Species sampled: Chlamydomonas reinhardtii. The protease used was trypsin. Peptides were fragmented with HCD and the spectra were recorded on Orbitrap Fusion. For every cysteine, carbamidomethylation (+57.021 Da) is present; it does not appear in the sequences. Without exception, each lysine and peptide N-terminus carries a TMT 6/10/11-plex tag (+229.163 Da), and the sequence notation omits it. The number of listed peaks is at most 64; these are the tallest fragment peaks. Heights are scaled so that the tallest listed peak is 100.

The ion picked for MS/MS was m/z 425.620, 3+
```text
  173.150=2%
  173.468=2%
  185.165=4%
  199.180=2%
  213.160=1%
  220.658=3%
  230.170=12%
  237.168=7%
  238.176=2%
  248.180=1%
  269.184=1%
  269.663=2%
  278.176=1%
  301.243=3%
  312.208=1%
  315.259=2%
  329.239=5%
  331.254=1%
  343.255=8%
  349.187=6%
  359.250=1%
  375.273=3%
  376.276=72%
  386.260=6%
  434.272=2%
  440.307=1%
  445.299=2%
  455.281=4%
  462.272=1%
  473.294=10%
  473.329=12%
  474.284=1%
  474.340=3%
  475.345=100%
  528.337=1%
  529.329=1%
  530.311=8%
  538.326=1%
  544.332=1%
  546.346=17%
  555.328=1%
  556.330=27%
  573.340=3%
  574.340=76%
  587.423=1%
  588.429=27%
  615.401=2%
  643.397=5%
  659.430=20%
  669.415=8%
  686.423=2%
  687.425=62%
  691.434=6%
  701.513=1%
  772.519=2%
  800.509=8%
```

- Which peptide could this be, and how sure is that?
  VGSTLIVK (prob. 0.99)

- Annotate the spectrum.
  376.28 [y1], 475.35 [y2], 238.18 [y2++], 588.43 [y3], 701.51 [y4], 445.30 [y6++], 329.24 [b1], 386.26 [b2], 473.29 [b3], 574.34 [b4], 687.43 [b5], 800.51 [b6], 359.25 [y1-NH3], 455.28 [b3-H2O], 556.33 [b4-H2O], 669.42 [b5-H2O], 301.24 [a1], 546.35 [a4], 659.43 [a5], 772.52 [a6], 185.17 [internal IV-CO], 213.16 [internal IV], 230.17 [cleaved tag]

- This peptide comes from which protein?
  Uncharacterized protein (CHLRE_09g392867v5, A0A2K3DCH9), residues 3196 to 3203 (shared; other genes: 1).

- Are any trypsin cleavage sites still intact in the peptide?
  No missed cleavages.

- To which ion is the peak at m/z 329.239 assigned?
  Peak m/z 329.239 -> b1: the first residue (V), charge 1+.